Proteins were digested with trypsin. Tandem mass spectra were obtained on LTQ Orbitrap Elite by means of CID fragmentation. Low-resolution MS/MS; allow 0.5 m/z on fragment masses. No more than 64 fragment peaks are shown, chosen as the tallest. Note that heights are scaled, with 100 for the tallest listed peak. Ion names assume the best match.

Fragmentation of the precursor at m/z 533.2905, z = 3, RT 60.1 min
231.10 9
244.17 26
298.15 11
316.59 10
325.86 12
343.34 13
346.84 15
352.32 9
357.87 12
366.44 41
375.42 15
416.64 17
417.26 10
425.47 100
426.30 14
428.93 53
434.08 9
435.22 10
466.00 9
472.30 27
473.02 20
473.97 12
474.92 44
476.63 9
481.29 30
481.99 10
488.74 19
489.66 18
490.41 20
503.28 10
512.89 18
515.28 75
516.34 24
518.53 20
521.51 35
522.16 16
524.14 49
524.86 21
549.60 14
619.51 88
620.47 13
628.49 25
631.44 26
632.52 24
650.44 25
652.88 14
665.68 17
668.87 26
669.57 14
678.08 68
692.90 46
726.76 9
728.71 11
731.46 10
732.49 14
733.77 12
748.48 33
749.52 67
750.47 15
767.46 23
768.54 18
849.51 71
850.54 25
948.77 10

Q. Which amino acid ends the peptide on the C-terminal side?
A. It is lysine (K).

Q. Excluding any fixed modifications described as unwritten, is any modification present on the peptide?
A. No.

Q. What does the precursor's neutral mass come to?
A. The neutral mass is 1596.850 Da, from (m/z − 1.00728) × 3.

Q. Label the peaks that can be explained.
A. y(2) +PK = 244.17; y(3) +V = 343.34; y(4) +E = 472.30; y(6) +EF = 748.48; y(7) +T = 849.51; y(7)++ = 425.47; y(8)++ +V = 474.92; b(6) = 650.44; b(6)++ = 325.86; b(7) +V = 749.52; b(7)++ = 375.42; b(9)++ +TE = 490.41; b(11)++ +FE = 628.49; b(12)++ +V = 678.08; b(7)-H2O++ = 366.44; y(5) or b(11)-H2O++ = 619.51; y(6)-NH3 or b(7)-H2O = 731.46; b(7) M+1 = 750.47

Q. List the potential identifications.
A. IHANLTVTEFEVPK (0.99)

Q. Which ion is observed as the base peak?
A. Ion: y(7)++. m/z: 425.47. Corresponds to the last 7 residues (TEFEVPK), charge 2+.

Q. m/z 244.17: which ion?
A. m/z 244.17: y(2), the last 2 residues (PK), charge 1+.